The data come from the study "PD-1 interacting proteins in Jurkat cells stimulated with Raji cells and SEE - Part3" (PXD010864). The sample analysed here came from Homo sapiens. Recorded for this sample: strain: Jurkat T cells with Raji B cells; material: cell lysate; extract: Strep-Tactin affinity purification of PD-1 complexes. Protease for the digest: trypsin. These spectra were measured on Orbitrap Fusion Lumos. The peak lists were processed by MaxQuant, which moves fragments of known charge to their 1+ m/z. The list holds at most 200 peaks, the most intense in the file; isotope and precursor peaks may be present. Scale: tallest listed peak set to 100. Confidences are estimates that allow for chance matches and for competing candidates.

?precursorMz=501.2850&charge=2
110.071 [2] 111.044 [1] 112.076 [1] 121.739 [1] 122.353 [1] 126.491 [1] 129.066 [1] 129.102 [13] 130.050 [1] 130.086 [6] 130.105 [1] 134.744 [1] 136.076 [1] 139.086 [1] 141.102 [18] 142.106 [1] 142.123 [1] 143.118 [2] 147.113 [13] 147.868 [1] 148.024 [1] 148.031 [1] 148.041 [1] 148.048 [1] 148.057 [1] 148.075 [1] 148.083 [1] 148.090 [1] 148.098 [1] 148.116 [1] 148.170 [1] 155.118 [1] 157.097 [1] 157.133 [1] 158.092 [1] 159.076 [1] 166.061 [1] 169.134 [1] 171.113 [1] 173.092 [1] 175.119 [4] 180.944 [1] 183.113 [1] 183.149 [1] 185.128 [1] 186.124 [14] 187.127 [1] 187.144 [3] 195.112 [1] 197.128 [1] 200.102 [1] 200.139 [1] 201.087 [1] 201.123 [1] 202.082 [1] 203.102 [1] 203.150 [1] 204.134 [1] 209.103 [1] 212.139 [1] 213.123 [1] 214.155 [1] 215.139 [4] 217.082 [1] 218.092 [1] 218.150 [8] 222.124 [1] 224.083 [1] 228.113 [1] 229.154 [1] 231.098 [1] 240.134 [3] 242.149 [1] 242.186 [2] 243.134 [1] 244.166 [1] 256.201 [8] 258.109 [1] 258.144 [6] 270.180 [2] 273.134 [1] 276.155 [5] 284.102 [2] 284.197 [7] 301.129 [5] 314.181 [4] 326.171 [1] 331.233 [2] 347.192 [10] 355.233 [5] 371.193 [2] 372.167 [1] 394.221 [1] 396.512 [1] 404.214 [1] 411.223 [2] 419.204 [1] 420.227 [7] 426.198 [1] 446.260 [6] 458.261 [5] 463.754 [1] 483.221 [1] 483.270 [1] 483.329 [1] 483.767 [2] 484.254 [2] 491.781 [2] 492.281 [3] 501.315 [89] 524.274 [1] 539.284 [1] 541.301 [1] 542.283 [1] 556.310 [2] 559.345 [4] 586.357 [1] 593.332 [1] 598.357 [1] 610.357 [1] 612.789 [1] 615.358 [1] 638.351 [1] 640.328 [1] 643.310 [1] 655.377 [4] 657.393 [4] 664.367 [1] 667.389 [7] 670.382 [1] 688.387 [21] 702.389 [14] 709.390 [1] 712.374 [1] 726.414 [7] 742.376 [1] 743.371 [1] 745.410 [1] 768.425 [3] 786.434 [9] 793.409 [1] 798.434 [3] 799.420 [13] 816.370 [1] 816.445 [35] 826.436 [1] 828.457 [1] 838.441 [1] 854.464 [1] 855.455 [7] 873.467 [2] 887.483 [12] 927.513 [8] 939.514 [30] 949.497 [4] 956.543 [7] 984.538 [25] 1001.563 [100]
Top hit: K(cam)QEIVAEK [medium, 65%] / (cam)-KQEIVAEK [very low, 25%]
Taxon: Homo sapiens
Measured neutral mass: 1000.555 Da
Fragment assignments for the first candidate: y1 +K = 147.11; y2 +E = 276.16; y3 +A = 347.19; y4 +V = 446.26; y5 +I = 559.35; y6 +E = 688.39; y7 +Q = 816.45; b2 +K(cam)Q = 314.18; b4 +EI = 556.31; b5 +V = 655.38; b6 +A = 726.41; b7 +E = 855.46; y1-H2O = 129.10; y1-NH3 = 130.09; y2-H2O = 258.14; y6-H2O = 670.38; y7-H2O = 798.43; y7-NH3 = 799.42; b3-NH3 = 426.20; b4-NH3 = 539.28; b5-NH3 = 638.35; b6-NH3 = 709.39; p-H2O++ = 492.28; p = 1001.56; int. IVA = 284.20; int. QEI = 371.19; y1-H2O isotope = 130.11